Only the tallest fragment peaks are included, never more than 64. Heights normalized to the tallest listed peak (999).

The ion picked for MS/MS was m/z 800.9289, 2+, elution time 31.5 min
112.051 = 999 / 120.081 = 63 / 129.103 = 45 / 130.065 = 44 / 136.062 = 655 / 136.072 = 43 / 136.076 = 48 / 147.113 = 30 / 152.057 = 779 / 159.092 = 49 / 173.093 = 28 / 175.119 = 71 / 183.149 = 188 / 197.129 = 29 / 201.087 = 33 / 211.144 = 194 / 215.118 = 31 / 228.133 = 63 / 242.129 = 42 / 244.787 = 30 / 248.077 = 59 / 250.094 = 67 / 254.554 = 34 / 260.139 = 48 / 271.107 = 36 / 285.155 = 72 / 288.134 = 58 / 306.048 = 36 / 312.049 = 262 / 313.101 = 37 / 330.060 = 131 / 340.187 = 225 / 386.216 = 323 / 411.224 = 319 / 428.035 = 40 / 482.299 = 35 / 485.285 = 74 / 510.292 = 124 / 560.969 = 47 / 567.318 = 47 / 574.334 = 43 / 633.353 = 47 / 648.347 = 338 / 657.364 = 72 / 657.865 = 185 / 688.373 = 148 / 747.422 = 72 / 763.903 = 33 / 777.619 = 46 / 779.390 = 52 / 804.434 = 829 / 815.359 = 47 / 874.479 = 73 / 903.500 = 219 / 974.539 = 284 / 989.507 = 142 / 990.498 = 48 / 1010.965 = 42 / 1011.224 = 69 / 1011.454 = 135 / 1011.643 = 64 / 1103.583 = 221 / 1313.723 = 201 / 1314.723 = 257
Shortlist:
1) WTPLEAVGVYVPGGR [0.99]
Modified residues: none
Formula: C75H113N19O20
Matched intensity: 43%
From protein: Histidinol dehydrogenase (hisD, Q9A5V1)
Neutral mass: 1599.843 Da
Peaks accounted for:
- 804.434: y8
- 648.347: y6
- 386.216: y4
- 411.224: int. PLEA
- 974.539: y10
- 1314.723: y13 isotope
- 340.187: int. PLE
- 1103.583: y11
- 903.500: y9
- 1313.723: y13
- 510.292: int. PLEAV
- 485.285: y5
- 657.364: y13++
- 747.422: y7
- 175.119: y1
- 228.133: int. AVG
- 288.134: b2
- 159.092: W immonium
- 136.076: Y immonium
- 260.139: a2
- 567.318: int. PLEAVG

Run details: The specimen is from Caulobacter vibrioides NA1000. Sample details: strain: NA1000; material: cells; genotype: wild type; time: exponential phase; medium: PYE; extract: SCX fraction, IMAC phosphopeptide enrichment. Protease: trypsin. The peptide ions were fragmented by HCD; the mass spectrometer was Q Exactive.